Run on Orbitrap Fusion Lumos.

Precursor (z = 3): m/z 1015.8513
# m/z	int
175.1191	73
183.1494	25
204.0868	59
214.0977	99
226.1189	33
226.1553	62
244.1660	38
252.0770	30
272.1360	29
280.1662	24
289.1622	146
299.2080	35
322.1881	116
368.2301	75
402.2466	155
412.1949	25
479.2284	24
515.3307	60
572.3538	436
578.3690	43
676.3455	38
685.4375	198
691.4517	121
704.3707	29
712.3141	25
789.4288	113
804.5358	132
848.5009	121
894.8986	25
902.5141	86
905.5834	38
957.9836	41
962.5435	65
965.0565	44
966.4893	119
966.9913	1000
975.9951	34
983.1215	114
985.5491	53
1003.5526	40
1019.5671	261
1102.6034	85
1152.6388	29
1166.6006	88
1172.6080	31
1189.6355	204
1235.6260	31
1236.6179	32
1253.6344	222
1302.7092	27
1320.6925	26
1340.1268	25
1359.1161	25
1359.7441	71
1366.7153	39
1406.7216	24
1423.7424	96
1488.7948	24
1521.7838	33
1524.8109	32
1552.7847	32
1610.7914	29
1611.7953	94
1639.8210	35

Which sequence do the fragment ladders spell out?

Precursor neutral mass is 3044.532 Da (m/z 1015.8513, charge state 3+).

The y ions, taken from the C-terminus, build up from water plus a proton (19.018):
y1 175.1191: +156.1013 = R
y2 289.1622: +114.0431 = N
y3 402.2466: +113.0844 = L/I
y4 515.3307: +113.0841 = L/I
y5 572.3538: +57.0231 = G
y6 685.4375: +113.0837 = L/I
y7 848.5009: +163.0634 = Y
y8 962.5435: +114.0426 = N
y9 1019.5671: +57.0236 = G
y10 1166.6006: +147.0335 = M(+15.99)
y11 1253.6344: +87.0338 = S
y12 1366.7153: +113.0809 = L/I
y13 1423.7424: +57.0271 = G
y14 1552.7847: +129.0423 = E
y15 1639.8210: +87.0363 = S
MH+ - last y ion: 1405.72 = residues left unassigned

Start at 1.007 (a proton) and follow the b series from the N-terminus:
b? 299.2080: +298.2007 = residues left unassigned
b? 676.3455: +377.1375 = residues left unassigned
b? 789.4288: +113.0833 = L/I
b? 902.5141: +113.0853 = L/I
b? 1003.5526: +101.0385 = T
b? 1406.7216: +403.1690 = residues left unassigned

These singly charged ions give only part of the sequence: [gap 298.2007][gap 377.1375]LLT[gap 403.1690]SEGLSM[+15.9949]GNYLGLLNR. L = Leu or Ile.

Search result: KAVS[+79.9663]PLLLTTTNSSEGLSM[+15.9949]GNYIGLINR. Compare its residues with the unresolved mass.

298.2007 = KAV (calculated 298.200)
377.1375 = S[+79.9663]PL (calculated 377.135)
403.1690 = TTNS (calculated 403.170)
Whole peptide: calculated 3044.525 Da, measured 3044.532.

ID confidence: high
Peaks accounted for:
175.12 y_1
289.16 y_2
402.25 y_3
515.33 y_4
572.35 y_5
685.44 y_6
848.50 y_7
962.54 y_8
1019.57 y_9
1166.60 y_10
1253.63 y_11
1366.72 y_12
1423.74 y_13
1552.78 y_14
1639.82 y_15
299.21 b_3
676.35 b_6
789.43 b_7
902.51 b_8
1003.55 b_9
1406.72 b_13
272.14 y_2-NH3
1102.60 y_10-CH4SO
1189.64 y_11-CH4SO
1235.63 y_11-H2O
1236.62 y_11-NH3
1302.71 y_12-CH4SO
1359.74 y_13-CH4SO
1488.79 y_14-CH4SO
368.23 b_4-H3PO4
578.37 b_6-H3PO4
691.45 b_7-H3PO4
804.54 b_8-H3PO4
905.58 b_9-H3PO4
985.55 b_9-H2O